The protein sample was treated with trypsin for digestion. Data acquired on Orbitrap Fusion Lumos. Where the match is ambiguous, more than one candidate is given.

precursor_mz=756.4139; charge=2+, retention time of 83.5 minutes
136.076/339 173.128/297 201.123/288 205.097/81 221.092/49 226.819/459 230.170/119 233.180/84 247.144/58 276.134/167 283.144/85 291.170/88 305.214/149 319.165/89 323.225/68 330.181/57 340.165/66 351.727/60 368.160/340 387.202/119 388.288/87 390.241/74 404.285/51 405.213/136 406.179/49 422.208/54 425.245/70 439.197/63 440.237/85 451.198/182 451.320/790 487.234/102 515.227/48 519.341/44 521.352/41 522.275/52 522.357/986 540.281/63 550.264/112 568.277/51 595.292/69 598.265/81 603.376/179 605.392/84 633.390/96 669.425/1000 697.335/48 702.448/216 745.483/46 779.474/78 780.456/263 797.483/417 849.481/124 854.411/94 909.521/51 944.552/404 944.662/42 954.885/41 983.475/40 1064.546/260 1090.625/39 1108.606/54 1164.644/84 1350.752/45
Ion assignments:
- 451.320: y1 +K(tmtpro)
- 522.357: y2 +A
- 669.425: y3 +F
- 797.483: y4 +Q
- 944.552: y5 +F
- 1164.644: y7 +GY
- 201.123: b2 +TV
- 405.213: b4 +FG
- 568.277: b5 +Y
- 779.474: y4-H2O
- 780.456: y4-NH3
- 330.181: b3-H2O
- 387.202: b4-H2O
- 550.264: b5-H2O
- 697.335: b6-H2O
- 173.128: a2
- 540.281: a5
- 205.097: int FG
- 221.092: int GY
- 247.144: int VF
- 276.134: int FQ
- 368.160: int FGY
- 439.197: int YFQ
- 515.227: int FGYF
- 136.076: Y immonium
- 305.214: whole tag
Sequences that fit:
#1 TVFGYFQFAK(tmtpro) 99%
Modified residues: a TMTpro tag on K10
Formula: C69[13C]7H107N13[15N]2O17
Mass error: -0.8 ppm
Share of listed intensity explained: 65%
Taxon: Bdellovibrio bacteriovorus
Measured neutral mass: 1510.813 Da
Order not fixed by the main ion series: T1-V2